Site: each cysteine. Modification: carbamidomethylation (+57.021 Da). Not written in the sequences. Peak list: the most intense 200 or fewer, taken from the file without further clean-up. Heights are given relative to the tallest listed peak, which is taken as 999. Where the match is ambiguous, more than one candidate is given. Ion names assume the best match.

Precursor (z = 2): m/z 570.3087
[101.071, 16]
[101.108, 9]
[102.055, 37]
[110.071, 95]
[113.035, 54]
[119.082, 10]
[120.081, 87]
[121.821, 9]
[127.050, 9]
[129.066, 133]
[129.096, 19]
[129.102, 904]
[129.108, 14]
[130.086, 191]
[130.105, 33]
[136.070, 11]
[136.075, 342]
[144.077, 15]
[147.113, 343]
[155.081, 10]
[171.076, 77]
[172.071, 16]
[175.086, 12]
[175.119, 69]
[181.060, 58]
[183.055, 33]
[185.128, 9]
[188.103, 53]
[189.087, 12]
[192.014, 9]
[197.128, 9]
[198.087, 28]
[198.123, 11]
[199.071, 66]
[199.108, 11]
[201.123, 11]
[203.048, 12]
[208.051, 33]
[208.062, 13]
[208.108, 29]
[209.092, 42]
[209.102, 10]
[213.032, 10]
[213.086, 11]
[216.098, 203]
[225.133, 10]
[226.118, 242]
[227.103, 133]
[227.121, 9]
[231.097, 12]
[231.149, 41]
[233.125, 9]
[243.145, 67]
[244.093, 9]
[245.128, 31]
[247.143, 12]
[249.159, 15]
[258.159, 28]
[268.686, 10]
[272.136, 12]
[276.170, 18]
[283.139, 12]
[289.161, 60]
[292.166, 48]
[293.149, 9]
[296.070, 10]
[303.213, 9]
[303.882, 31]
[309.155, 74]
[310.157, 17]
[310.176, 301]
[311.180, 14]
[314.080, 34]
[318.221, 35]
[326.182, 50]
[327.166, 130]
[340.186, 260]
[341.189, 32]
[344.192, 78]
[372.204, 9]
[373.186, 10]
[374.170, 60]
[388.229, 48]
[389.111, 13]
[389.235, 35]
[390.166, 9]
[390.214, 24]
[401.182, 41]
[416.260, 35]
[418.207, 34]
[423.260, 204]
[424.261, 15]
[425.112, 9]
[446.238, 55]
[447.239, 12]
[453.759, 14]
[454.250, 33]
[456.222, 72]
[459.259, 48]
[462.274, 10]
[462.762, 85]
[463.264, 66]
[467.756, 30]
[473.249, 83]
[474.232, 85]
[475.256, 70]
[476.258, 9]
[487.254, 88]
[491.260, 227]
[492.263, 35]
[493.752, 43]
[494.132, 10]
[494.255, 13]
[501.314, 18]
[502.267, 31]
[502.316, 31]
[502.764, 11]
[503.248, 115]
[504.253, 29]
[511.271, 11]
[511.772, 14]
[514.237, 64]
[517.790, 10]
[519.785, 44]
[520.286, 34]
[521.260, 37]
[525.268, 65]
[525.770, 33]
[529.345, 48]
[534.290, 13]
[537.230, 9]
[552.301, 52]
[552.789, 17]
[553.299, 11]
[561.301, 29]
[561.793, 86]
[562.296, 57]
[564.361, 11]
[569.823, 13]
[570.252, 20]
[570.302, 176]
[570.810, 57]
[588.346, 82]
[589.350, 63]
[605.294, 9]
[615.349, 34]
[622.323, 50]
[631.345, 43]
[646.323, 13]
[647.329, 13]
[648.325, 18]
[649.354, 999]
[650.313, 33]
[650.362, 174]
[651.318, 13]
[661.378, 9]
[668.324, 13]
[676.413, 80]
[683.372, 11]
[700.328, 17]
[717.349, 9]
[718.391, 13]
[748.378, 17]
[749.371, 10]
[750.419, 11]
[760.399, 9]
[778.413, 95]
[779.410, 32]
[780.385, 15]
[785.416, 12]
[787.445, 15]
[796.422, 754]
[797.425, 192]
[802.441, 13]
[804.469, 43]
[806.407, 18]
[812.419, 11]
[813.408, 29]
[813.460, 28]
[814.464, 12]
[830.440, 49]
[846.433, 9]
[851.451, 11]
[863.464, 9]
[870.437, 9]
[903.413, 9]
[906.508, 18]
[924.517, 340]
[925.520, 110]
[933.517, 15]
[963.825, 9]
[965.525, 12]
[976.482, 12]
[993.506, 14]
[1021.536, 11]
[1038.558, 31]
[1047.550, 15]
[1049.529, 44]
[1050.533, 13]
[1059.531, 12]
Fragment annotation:
imm(K): 101.11
imm(E): 102.06
imm(F): 120.08
y1-H2O+: 129.10
y1-NH3+: 130.09
y1-H2O+ isotope: 130.11
imm(Y): 136.08
y1+: 147.11
a2+: 188.10
b2-H2O+: 198.09
b2-NH3+: 199.07
internal-PE-CO: 199.11
internal-PE-H2O: 209.09
b2+: 216.10
internal-PE: 227.10
internal-NK: 243.15
internal-FP: 245.13
internal-KF: 276.17
y2-H2O+: 292.17
y2-NH3+: 293.15
y2+: 310.18
y2+ isotope: 311.18
b3-H2O+: 326.18
b3-NH3+: 327.17
internal-PEL: 340.19
internal-PEL isotope: 341.19
b3+: 344.19
internal-FPE: 374.17
internal-NKF: 390.21
y3+: 423.26
y3+ isotope: 424.26
y7-H2O++: 453.76
y7-NH3++: 454.25
y7++: 462.76
a4+: 463.26
b4-H2O+: 473.25
b4-NH3+: 474.23
internal-FPEL: 487.25
b4+: 491.26
b4+ isotope: 492.26
internal-KFPE: 502.27
internal-PELY: 503.25
internal-PELY isotope: 504.25
y8-NH3++: 511.27
y8++: 519.79
y8++ isotope: 520.29
y4-H2O+: 534.29
y4+: 552.30
y4+ isotope: 553.30
prec-H2O++: 561.30
prec-NH3++: 561.79
prec-NH3++ isotope: 562.30
y5-H2O+: 631.35
y5+: 649.35
y5+ isotope: 650.36
b6-NH3+: 700.33
b6+: 717.35
y6-H2O+: 778.41
y6-H2O+ isotope: 779.41
y6+: 796.42
y6+ isotope: 797.43
a7+: 802.44
b7-NH3+: 813.41
b7+: 830.44
y7-H2O+: 906.51
y7+: 924.52
y7+ isotope: 925.52
b8-NH3+: 976.48
b8+: 993.51
y8-NH3+: 1021.54
y8+: 1038.56
Suggested sequence: TNKFPELYK [confident, 99%]
Modified residues: none | Molecular formula: C54H82N12O15 | Error: +0.5 ppm | Matched intensity: 69% | Backbone bonds with an ion: 8 of 8 | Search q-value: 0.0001 | From protein: ABC-type organic anion transporter ABCA8 (ABCA8, O94911) | Position in protein: 755-763 | Protein's organism: Homo sapiens | Order not shown by the fragments: none

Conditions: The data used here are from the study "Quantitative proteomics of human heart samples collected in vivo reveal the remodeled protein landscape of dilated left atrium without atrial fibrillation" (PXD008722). Origin (species): Homo sapiens. Sample details: material: right atrium biopsy; clinical group: mitral valve regurgitation; fraction: 4. Peptides were produced with trypsin as the protease. Measured on Q Exactive (HCD).